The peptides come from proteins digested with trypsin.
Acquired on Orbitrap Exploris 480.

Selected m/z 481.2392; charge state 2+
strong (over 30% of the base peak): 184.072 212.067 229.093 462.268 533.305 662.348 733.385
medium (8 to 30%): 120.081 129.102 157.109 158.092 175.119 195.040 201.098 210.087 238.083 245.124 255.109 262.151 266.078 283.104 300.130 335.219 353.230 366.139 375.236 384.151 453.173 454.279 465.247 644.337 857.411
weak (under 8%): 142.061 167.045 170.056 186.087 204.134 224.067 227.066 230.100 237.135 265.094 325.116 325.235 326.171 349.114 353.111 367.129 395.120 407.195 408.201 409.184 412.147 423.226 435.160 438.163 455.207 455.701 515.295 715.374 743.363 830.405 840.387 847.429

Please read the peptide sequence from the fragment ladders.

Precursor: m/z 481.2392; charge: 2+; neutral mass: 960.464 Da.

The y series is read from the C-terminus and starts from water plus a proton (19.018):
y1 175.119: +156.101 = R
y2 262.151: +87.032 = S
y3 375.236: +113.085 = L/I
y4 462.268: +87.032 = S
y5 533.305: +71.037 = A
y6 662.348: +129.043 = E
y7 733.385: +71.037 = A
y8 847.429: +114.044 = N
Delta (MH+ - last y): 114.04 = N

Reading from the N-terminal end, the b series starts at a proton (1.007):
b2 229.093: +228.086 = a gap, perhaps M + P, or N + N
b3 300.130: +71.037 = A

Calculated mass 960.462 Da; matched peptide NNAEASISR. The ladders do not distinguish L from I.

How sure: 99%
Interpreted peaks: 175.119 is y1 | 262.151 is y2 | 375.236 is y3 | 462.268 is y4 | 533.305 is y5 | 662.348 is y6 | 733.385 is y7 | 847.429 is y8 | 229.093 is b2 | 300.130 is b3 | 157.109 is y1-H2O | 158.092 is y1-NH3 | 245.124 is y2-NH3 | 515.295 is y5-H2O | 644.337 is y6-H2O | 715.374 is y7-H2O | 830.405 is y8-NH3 | 212.067 is b2-NH3 | 283.104 is b3-NH3 | 412.147 is b4-NH3 | 201.098 is a2 | 186.087 is int(NA)